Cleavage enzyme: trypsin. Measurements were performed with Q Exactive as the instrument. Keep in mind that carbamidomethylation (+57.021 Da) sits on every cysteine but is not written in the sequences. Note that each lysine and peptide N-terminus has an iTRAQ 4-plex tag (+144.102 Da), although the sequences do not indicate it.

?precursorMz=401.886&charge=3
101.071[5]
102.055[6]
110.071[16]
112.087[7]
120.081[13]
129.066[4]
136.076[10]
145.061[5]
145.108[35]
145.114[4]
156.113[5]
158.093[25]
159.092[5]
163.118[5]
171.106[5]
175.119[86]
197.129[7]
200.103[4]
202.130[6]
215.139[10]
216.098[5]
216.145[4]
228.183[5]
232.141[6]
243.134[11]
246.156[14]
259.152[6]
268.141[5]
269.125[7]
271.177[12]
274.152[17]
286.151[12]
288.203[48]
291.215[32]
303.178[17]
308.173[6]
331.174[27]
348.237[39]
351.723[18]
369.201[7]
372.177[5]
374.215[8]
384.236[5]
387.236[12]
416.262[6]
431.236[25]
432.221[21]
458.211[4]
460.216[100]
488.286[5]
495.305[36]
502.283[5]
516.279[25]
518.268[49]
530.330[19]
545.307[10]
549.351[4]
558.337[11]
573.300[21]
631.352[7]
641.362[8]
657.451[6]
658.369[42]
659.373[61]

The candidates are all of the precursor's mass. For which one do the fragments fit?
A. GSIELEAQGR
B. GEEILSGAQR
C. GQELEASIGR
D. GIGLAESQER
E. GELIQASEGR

Answer: B

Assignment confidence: confident
Marked peaks: {"immonium Q": 101.071, "immonium E": 102.055, "immonium R-NH3": 112.087, "cleaved tag": 145.108, "y1-NH3": 158.093, "y1": 175.119, "b1": 202.130, "int(SGA)": 216.098, "y2-NH3": 286.151, "y2": 303.178, "b2": 331.174, "int(EEI)": 372.177, "y3": 374.215, "y4": 431.236, "a3": 432.221, "b3": 460.216, "y5": 518.268, "a4": 545.307, "b4": 573.300, "y6": 631.352}